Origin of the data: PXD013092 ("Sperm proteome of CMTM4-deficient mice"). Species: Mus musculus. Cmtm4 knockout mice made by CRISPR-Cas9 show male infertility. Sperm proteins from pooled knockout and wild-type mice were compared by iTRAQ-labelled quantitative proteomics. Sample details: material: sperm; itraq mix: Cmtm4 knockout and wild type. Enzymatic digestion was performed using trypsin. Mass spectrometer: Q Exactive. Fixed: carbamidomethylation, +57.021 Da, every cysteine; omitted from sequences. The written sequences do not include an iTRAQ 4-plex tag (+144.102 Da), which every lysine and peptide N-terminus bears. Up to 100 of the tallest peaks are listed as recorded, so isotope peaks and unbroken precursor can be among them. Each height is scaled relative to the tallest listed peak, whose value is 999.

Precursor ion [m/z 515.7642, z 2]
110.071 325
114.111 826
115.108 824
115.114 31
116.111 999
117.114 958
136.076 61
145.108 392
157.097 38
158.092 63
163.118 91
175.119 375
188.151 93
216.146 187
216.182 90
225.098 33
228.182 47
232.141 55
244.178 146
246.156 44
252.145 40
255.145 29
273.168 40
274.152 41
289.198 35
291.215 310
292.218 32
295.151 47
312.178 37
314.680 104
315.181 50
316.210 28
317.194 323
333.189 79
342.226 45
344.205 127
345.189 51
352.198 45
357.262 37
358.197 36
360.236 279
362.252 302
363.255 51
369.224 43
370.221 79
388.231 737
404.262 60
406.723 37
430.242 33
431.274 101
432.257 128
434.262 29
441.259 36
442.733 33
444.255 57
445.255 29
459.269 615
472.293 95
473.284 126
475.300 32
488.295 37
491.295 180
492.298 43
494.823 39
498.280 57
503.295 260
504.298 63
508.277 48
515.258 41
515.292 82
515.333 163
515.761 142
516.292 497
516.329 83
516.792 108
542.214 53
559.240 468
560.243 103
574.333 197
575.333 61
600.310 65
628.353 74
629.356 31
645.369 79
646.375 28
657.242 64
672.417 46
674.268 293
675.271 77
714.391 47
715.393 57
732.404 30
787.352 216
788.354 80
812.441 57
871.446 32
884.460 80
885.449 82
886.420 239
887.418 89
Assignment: VIN[+0.9840]SCHR
Confidence: good, 95%
Alternatives: -
Modified residues: deamidation on N3
Formula: C39[13C]3H71N14[15N]O13S
Precursor error: -0.9 ppm
From protein: T-complex protein 1 subunit epsilon (Cct5, P80316)
Residues: 177-183
Order taken from the database: S4-C5
Annotation:
immonium H: 110.07
reporter ion: 114.11
reporter ion: 115.11
reporter ion: 115.11
reporter ion: 116.11
reporter ion: 117.11
tag ion: 145.11
y1-17: 158.09
y1: 175.12
a1: 216.18
b1: 244.18
y2-17: 295.15
y2: 312.18
b2: 357.26
b3: 472.29
parent^2+: 515.76
y4-17: 542.21
y4: 559.24
y4 M+1: 560.24
y5-17: 657.24
y5: 674.27
y5 M+1: 675.27
y6: 787.35
y6 M+1: 788.35